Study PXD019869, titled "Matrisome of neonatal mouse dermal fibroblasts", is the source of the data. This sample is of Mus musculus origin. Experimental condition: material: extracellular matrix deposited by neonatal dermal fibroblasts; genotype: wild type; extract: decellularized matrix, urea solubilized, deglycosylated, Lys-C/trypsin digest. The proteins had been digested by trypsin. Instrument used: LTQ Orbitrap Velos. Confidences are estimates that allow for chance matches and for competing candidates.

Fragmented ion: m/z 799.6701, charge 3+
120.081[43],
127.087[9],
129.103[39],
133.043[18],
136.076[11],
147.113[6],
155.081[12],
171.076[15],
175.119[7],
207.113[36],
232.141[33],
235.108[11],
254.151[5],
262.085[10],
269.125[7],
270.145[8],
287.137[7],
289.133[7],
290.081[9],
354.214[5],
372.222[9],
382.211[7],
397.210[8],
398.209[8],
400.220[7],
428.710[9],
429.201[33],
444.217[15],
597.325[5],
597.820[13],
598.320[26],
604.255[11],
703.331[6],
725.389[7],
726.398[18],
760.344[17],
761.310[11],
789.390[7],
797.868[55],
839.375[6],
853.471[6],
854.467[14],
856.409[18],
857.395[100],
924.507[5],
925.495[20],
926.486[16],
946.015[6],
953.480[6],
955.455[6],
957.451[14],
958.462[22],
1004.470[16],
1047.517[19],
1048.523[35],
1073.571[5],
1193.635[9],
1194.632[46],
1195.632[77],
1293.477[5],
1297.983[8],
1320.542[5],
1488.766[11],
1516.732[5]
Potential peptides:
#1 GVTC[Carbamidomethyl]EDVNEC[Carbamidomethyl]EVFPGVC[Carbamidomethyl]PN[Deamidated]GR via the M+1 peak [probable]
Formula: C97H150N28O37S3; Calculated monoisotopic mass: 2394.9879 Da; Intensity explained: 34%; From protein: Fibrillin-2 (Fbn2, Q61555); Protein positions: 943-963; Order taken from the database: G1-V7, N8-E11, P18-N19
Fragment assignments: 120.08 [immonium F]; 129.10 [a2]; 133.04 [immonium C(cam)]; 175.12 [y1]; 232.14 [y2]; 254.15 [PGV internal]; 429.20 [y8++]; 444.22 [y4]; 604.26 [y5]; 703.33 [y6]; 760.34 [y7]; 761.31 [b7]; 857.40 [y8]; 1004.47 [y9]; 1293.48 [b11]